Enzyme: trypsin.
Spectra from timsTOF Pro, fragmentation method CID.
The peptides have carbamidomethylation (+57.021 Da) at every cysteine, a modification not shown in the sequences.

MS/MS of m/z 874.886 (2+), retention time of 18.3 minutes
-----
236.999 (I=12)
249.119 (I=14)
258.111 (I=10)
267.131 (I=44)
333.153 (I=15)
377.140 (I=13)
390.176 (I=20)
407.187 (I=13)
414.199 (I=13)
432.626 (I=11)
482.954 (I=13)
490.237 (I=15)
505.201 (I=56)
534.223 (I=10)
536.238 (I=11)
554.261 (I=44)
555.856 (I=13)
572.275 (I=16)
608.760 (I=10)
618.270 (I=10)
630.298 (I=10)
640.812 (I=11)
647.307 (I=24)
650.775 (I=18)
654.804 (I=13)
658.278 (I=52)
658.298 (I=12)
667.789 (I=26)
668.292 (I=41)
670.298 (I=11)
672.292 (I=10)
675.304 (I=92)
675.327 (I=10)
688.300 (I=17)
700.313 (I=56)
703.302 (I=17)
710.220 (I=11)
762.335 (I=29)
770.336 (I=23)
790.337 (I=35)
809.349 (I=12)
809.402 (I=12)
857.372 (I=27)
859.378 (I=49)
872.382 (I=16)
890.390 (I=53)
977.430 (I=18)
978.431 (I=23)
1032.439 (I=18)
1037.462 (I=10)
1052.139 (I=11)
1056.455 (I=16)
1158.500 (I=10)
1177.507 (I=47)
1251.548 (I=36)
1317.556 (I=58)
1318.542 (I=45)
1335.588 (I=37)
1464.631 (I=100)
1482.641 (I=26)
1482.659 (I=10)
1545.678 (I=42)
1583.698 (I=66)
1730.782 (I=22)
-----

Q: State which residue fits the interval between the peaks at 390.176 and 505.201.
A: The step is 115.025; aspartate (D) has residue mass 115.027 and matches it.

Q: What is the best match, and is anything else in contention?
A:
1. NAFGDGLSQSAEGTFTF (99%)

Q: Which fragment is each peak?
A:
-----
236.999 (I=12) unassigned
249.119 (I=14) y2-H2O+
258.111 (I=10) unassigned
267.131 (I=44) y2+
333.153 (I=15) b3+
377.140 (I=13) internal-FGDG
390.176 (I=20) b4+
407.187 (I=13) internal-GTFT
414.199 (I=13) y3+
432.626 (I=11) unassigned
482.954 (I=13) unassigned
490.237 (I=15) unassigned
505.201 (I=56) b5+
534.223 (I=10) unassigned
536.238 (I=11) unassigned
554.261 (I=44) y5-H2O+
555.856 (I=13) unassigned
572.275 (I=16) y5+
608.760 (I=10) unassigned
618.270 (I=10) unassigned
630.298 (I=10) unassigned
640.812 (I=11) unassigned
647.307 (I=24) a7+
650.775 (I=18) unassigned
654.804 (I=13) unassigned
658.278 (I=52) b7-NH3+
658.298 (I=12) unassigned
667.789 (I=26) unassigned
668.292 (I=41) unassigned
670.298 (I=11) unassigned
672.292 (I=10) unassigned
675.304 (I=92) b7+
675.327 (I=10) unassigned
688.300 (I=17) unassigned
700.313 (I=56) unassigned
703.302 (I=17) unassigned
710.220 (I=11) unassigned
762.335 (I=29) b8+
770.336 (I=23) unassigned
790.337 (I=35) unassigned
809.349 (I=12) unassigned
809.402 (I=12) unassigned
857.372 (I=27) unassigned
859.378 (I=49) y8+
872.382 (I=16) b9-H2O+
890.390 (I=53) b9+
977.430 (I=18) b10+
978.431 (I=23) b10+ isotope
1032.439 (I=18) unassigned
1037.462 (I=10) unassigned
1052.139 (I=11) unassigned
1056.455 (I=16) y10-H2O+
1158.500 (I=10) unassigned
1177.507 (I=47) b12+
1251.548 (I=36) unassigned
1317.556 (I=58) b14-H2O+
1318.542 (I=45) b14-NH3+
1335.588 (I=37) b14+
1464.631 (I=100) b15-H2O+
1482.641 (I=26) b15+
1482.659 (I=10) unassigned
1545.678 (I=42) y15-H2O+
1583.698 (I=66) b16+
1730.782 (I=22) unassigned
-----

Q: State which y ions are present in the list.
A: y2, y3, y5 and y8.

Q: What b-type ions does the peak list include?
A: b3, b4, b5, b7, b8, b9, b10, b12, b14, b15 and b16.